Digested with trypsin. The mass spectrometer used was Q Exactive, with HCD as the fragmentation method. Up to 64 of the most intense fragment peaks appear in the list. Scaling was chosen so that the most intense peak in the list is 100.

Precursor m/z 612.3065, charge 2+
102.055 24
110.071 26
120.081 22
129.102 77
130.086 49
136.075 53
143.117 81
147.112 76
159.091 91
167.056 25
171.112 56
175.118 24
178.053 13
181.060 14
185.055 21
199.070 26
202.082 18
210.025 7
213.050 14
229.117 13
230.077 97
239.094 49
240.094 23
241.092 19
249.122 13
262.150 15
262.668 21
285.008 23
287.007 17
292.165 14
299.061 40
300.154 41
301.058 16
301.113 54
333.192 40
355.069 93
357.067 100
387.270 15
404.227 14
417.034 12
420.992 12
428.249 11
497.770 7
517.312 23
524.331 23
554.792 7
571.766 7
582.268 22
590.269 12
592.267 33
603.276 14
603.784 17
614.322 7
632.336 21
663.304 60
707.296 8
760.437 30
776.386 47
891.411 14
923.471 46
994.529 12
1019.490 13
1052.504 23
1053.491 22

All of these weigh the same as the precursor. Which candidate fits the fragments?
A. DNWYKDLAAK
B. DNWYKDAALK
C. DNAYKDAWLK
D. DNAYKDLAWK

D, i.e. DNAYKDLAWK. The matched b and y ions number 5 for A, 5 for B, 11 for C and 14 for D.

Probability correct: 0.99
Annotated peaks:
147.112 y1 +K
333.192 y2 +W
404.227 y3 +A
517.312 y4 +L
632.336 y5 +D
760.437 y6 +K
994.529 y8 +AY
497.770 y8^2+
554.792 y9^2+ +N
230.077 b2 +DN
301.113 b3 +A
592.267 b5 +YK
707.296 b6 +D
891.411 b8 +LA
129.102 y1-18
130.086 y1-17
614.322 y5-18
213.050 b2-17
202.082 a2
300.154 int(DLA)
428.249 int(KDLA)
136.075 imm Y
159.091 imm W